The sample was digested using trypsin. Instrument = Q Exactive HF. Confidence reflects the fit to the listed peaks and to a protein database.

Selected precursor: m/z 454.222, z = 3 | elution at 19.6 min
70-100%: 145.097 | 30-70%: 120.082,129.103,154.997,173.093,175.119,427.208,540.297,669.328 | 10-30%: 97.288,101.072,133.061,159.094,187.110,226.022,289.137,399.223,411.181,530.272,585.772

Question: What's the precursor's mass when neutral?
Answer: Evaluating 3 × (m/z − 1.00728) gives 1359.644 Da.

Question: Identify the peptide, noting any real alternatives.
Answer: TAEFDKELHDR
Conf.: high

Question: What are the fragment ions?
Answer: 175.119 -> y1+ | 427.208 -> y3+ | 540.297 -> y4+ | 669.328 -> y5+ | 399.223 -> y6++ | 530.272 -> y8++ | 173.093 -> b2+ | 411.181 -> b7++ | 585.772 -> y9-H2O++ | 145.097 -> a2+ | 120.082 -> immonium F

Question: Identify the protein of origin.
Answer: Serine/threonine-protein kinase MRCK beta (SPD_1072, A0A0H2ZNJ9, Streptococcus pneumoniae), residues 29 to 39.

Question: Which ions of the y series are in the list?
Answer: y1, y3, y4, y5, y6 and y8.